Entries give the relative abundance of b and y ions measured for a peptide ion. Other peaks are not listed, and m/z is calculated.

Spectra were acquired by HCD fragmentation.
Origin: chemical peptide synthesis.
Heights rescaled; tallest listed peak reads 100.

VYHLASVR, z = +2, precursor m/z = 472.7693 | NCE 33
175.119|58 [y1]
341.703|89 [y6++]
361.219|10 [y3]
400.198|36 [b3]
423.235|14 [y7++]
432.257|82 [y4]
545.341|100 [y5]
682.399|52 [y6]

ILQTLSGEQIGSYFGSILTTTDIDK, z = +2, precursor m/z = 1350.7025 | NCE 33
147.113|56 [y1]
227.175|50 [b2]
262.140|100 [y2]
793.394|80 [y7]

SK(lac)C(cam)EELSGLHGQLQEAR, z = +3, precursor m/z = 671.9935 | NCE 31
175.119|27 [y1]
246.156|29 [y2]
252.132|2 [y4++]
288.155|100 [b2]
308.674|1 [y5++]
375.199|16 [y3]
448.186|1 [b3]
469.744|26 [y8++]
503.257|6 [y4]
554.797|12 [y10++]
577.229|1 [b4]
598.313|31 [y11++]
616.341|9 [y5]
654.855|27 [y12++]
719.376|33 [y13++]
744.400|9 [y6]
783.897|26 [y14++]
801.421|69 [y7]
863.912|1 [y15++]
884.912|10 [b15++]
938.480|31 [y8]
1051.564|11 [y9]
1076.493|1 [b9]
1108.586|12 [y10]
1195.618|20 [y11]
1308.702|2 [y12]
1437.745|4 [y13]

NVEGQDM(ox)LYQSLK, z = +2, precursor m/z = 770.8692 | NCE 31
147.113|49 [y1]
214.119|100 [b2]
260.197|19 [y2]
343.161|24 [b3]
347.229|38 [y3]
475.287|30 [y4]
528.241|6 [b5]
571.282|4 [y9++]
599.792|1 [y10++]
638.351|41 [y5]
664.314|1 [y11++]
751.435|21 [y6]
790.304|3 [b7]
898.470|12 [y7]
1013.497|16 [y8]
1141.556|10 [y9]
1198.577|27 [y10]
1327.620|28 [y11]

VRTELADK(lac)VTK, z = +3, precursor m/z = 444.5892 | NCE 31
147.113|22 [y1]
243.637|7 [b4++]
248.160|31 [y2]
256.177|7 [b2]
274.176|1 [y4++]
300.179|5 [b5++]
331.690|4 [y5++]
335.698|1 [b6++]
347.229|18 [y3]
357.224|5 [b3]
367.208|8 [y6++]
423.750|1 [y7++]
486.267|100 [b4]
488.271|4 [y8++]
493.269|2 [b8++]
542.803|1 [b9++]
547.345|19 [y4]
593.327|3 [b10++]
599.351|63 [b5]
616.846|1 [y10++]
662.372|69 [y5]
670.388|8 [b6]
733.409|45 [y6]
785.415|7 [b7]
846.493|4 [y7]
985.531|5 [b8]
1084.600|1 [b9]

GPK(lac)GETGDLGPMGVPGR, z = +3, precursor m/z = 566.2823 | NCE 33
155.081|14 [b2]
165.100|11 [y3++]
175.119|24 [y1]
232.140|7 [y2]
329.193|100 [y3]
355.198|4 [b3]
428.262|21 [y4]
485.283|18 [y5]
541.262|5 [b5]

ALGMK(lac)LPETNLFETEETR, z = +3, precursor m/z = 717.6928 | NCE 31
175.119|18 [y1]
185.128|17 [b2]
242.150|12 [b3]
276.167|22 [y2]
287.157|1 [b5++]
318.153|2 [y5++]
373.190|1 [b4]
392.225|1 [b7++]
405.209|16 [y3]
456.209|1 [y7++]
456.747|5 [b8++]
507.270|1 [b9++]
534.252|17 [y4]
573.307|31 [b5]
620.834|3 [b11++]
635.299|56 [y5]
686.391|48 [b6]
733.344|4 [y12++]
764.342|84 [y6]
783.443|2 [b7]
911.411|100 [y7]
912.486|5 [b8]
1013.534|3 [b9]
1024.495|13 [y8]
1127.577|18 [b10]
1138.537|17 [y9]
1239.585|4 [y10]
1240.661|9 [b11]
1465.681|4 [y12]

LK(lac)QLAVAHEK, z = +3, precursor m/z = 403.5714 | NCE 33
147.113|51 [y1]
207.111|4 [y3++]
221.637|4 [b3++]
242.629|6 [y4++]
276.155|28 [y2]
292.164|7 [y5++]
314.207|83 [b2]
413.214|60 [y3]
442.266|100 [b3]
484.251|78 [y4]
555.350|20 [b4]
583.320|57 [y5]
654.357|51 [y6]
767.441|13 [y7]

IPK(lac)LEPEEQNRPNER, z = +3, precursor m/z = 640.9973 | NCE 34
175.119|100 [y1]
211.144|10 [b2]
411.260|36 [b3]
457.234|9 [y7++]
521.755|24 [y8++]
634.803|72 [y10++]
699.324|41 [y11++]
755.866|100 [y12++]
785.401|39 [y6]
855.924|60 [y13++]
904.450|36 [y14++]